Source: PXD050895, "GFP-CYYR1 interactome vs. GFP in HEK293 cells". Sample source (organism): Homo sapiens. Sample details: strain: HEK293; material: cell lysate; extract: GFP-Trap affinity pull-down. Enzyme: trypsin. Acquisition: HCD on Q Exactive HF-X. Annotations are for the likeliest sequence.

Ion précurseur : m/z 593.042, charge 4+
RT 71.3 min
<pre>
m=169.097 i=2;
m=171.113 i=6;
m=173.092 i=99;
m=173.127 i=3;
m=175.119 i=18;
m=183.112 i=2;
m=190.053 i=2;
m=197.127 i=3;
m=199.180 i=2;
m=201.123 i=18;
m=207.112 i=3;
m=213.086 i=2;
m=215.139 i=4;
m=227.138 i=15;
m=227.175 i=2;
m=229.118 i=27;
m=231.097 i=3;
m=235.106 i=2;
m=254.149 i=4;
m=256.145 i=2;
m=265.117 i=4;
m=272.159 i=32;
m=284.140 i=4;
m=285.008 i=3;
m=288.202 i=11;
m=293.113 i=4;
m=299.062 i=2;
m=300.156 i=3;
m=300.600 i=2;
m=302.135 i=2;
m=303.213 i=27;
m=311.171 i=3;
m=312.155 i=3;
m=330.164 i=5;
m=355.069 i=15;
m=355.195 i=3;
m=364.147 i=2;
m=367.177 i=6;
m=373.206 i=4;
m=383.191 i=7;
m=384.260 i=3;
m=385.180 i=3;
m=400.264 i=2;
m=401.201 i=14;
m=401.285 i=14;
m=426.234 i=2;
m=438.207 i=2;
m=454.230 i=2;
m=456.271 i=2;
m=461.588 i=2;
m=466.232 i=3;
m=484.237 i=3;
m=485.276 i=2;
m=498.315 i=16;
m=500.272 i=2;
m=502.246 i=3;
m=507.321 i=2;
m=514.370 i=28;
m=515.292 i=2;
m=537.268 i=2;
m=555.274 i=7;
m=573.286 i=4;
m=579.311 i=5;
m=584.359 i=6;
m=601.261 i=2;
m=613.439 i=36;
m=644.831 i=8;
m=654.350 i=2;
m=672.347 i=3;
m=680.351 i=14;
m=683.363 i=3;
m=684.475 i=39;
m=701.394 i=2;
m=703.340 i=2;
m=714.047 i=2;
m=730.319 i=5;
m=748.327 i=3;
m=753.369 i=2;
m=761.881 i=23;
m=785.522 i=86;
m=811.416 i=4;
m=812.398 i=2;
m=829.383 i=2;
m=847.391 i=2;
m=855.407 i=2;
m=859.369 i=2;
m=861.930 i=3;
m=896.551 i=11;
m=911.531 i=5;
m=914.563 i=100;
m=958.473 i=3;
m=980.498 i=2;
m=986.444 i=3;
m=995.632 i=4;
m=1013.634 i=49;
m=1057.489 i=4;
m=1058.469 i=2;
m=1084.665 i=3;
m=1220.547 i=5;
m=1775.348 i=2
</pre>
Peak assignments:
y1	175.119
y2	303.213
y4	515.292
y9²⁺	579.311
y10²⁺	644.831
y11²⁺	680.351
y12²⁺	761.881
y13²⁺	811.416
y14²⁺	861.930
b2	293.113
b3	364.147
b6	748.327
b7	847.391
y12-NH3²⁺	753.369
b6-H2O	730.319
b7-H2O	829.383
a2	265.117
Interpretation: YEAPWTVYAMNWSVRPDKR
Match confidence: 90%
Elemental formula: C109H157N29O29S
Monoisotopic mass: 2368.1423 Da
Bonds covered: 11 of 18
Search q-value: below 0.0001
Protein: DDB1- and CUL4-associated factor 7 (DCAF7, P61962)
Residues: 13-31
Organism: Homo sapiens
Measured neutral mass: 2368.139 Da
Further peaks fit a co-eluting peptide: TAVETAVLLLR, charge 2, m/z 593.36; its peaks: b2 173.092, b3 272.159, y2 288.202, b4 401.201, y3 401.285, b5 502.246, y4 514.370, b6 573.286, y5 613.439, y6 684.475, y7 785.522, y8 914.563, y9 1013.634, y10 1084.665